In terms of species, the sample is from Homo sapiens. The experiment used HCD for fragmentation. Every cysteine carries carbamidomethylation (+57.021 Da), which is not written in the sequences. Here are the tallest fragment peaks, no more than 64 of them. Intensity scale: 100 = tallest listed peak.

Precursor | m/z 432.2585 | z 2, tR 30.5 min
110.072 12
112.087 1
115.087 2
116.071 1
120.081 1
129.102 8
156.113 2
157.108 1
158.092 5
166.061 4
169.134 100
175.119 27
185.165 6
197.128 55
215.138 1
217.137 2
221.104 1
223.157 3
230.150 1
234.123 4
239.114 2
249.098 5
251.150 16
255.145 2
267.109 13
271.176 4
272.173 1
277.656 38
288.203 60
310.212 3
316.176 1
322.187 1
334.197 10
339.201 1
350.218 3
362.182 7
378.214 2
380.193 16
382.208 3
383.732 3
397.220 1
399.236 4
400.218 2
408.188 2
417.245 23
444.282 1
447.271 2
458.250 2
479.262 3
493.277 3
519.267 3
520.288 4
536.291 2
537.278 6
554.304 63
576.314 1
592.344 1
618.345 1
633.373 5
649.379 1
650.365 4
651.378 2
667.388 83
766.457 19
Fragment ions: 175.119 = y1 +R | 288.203 = y2 +L | 417.245 = y3 +E | 554.304 = y4 +H | 277.656 = y4++ | 667.388 = y5 +I | 334.197 = y5++ | 766.457 = y6 +V | 383.732 = y6++ | 197.128 = b2 +PV | 310.212 = b3 +I | 447.271 = b4 +H | 576.314 = b5 +E | 157.108 = y1-H2O | 158.092 = y1-NH3 | 271.176 = y2-NH3 | 399.236 = y3-H2O | 400.218 = y3-NH3 | 536.291 = y4-H2O | 537.278 = y4-NH3 | 649.379 = y5-H2O | 650.365 = y5-NH3 | 169.134 = a2 | 223.157 = internal-IH-CO | 239.114 = internal-HE-CO | 249.098 = internal-HE-H2O | 251.150 = internal-IH | 267.109 = internal-HE | 350.218 = internal-VIH | 362.182 = internal-IHE-H2O | 380.193 = internal-IHE | 479.262 = internal-VIHE | 493.277 = internal-IHEL | 110.072 = imm(H) | 112.087 = imm(R-NH3)
Peptide candidates:
1. PVIHELR, 0.99
PTMs: none
Chemical formula: C39H66N12O10
Calculated mass: 862.5025 Da
Precursor error: -0.0 ppm
Explained intensity: 90%
Bond coverage: 6 of 6